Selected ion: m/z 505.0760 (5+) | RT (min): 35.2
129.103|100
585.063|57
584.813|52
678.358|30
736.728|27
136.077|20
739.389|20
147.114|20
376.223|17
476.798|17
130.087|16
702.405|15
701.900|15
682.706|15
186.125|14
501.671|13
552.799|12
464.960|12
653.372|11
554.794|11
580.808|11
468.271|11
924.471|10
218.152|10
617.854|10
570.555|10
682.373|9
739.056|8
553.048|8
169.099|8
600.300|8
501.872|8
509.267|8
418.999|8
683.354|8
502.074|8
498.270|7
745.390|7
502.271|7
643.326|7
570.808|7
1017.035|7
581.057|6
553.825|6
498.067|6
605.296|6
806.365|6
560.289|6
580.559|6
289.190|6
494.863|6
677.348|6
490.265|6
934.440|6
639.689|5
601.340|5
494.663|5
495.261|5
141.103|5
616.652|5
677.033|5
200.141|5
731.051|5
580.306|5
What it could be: {"GKGAYQDRDKPAQIRFSNISAAK": 0.99}
Modified residues: none
Elemental formula: C109H177N35O34
Error: +9.5 ppm
Share of listed intensity explained: 54%
Protein: T-complex protein 1 subunit delta (CCT4, P50991)
Position in protein: 20-42
Species: Homo sapiens
Measured neutral mass: 2520.344 Da
Order taken from the database: G1-K2, G3-A4, R8-K10, I14-N18
Peak assignments: 129.103 y1-H2O, 130.087 y1-NH3, 136.077 immonium Y, 147.114 y1, 169.099 b2-NH3, 186.125 b2, 200.141 y2-H2O, 218.152 y2, 289.190 y3, 376.223 y4, 468.271 y13^3+, 501.671 precursor-NH3^5+, 501.872 precursor-NH3^5+ M+1, 502.074 precursor-NH3^5+ M+2, 502.271 precursor-NH3^5+ M+3, 553.825 y10^2+, 560.289 b10^2+, 600.300 b11-NH3^2+, 601.340 y16^3+, 617.854 y11^2+, 639.689 y17^3+, 653.372 y12^2+, 678.358 b18^3+, 682.373 y18^3+, 682.706 y18^3+ M+1, 701.900 y13^2+, 702.405 y13^2+ M+1, 736.728 y19^3+, 1017.035 b18^2+

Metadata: The sample under study is from Homo sapiens. Enzymatic digestion was performed using trypsin. Fragmentation type: HCD.